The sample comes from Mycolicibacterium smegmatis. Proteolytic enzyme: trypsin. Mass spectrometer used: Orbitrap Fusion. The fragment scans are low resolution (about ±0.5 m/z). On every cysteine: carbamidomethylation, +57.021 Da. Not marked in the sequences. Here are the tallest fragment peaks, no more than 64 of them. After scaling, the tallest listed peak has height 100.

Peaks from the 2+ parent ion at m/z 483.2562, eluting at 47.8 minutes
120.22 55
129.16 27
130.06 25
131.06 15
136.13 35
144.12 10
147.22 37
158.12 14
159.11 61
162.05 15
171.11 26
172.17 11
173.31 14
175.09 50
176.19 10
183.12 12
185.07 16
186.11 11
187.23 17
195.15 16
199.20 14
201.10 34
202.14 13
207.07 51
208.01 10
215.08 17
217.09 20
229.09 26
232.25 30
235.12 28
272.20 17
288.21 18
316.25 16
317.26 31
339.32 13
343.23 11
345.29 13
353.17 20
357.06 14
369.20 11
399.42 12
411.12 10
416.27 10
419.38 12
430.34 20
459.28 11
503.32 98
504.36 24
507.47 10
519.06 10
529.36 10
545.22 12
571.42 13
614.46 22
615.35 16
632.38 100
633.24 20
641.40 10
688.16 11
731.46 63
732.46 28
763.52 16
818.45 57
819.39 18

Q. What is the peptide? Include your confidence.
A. FSVESAIGR
Est. probability: 99%

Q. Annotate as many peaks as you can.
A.
632.38: y6
503.32: y5
731.46: y7
818.45: y8
207.07: a2
175.09: y1
232.25: y2
732.46: y7+i
235.12: b2
504.36: y5+i
633.24: y6+i
217.09: b2-H2O
819.39: y8+i
316.25: b3-H2O
158.12: y1-NH3
345.29: y3
416.27: y4

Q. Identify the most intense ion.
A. That's y6 at m/z 632.38, in other words the last 6 residues (ESAIGR), charge 1+.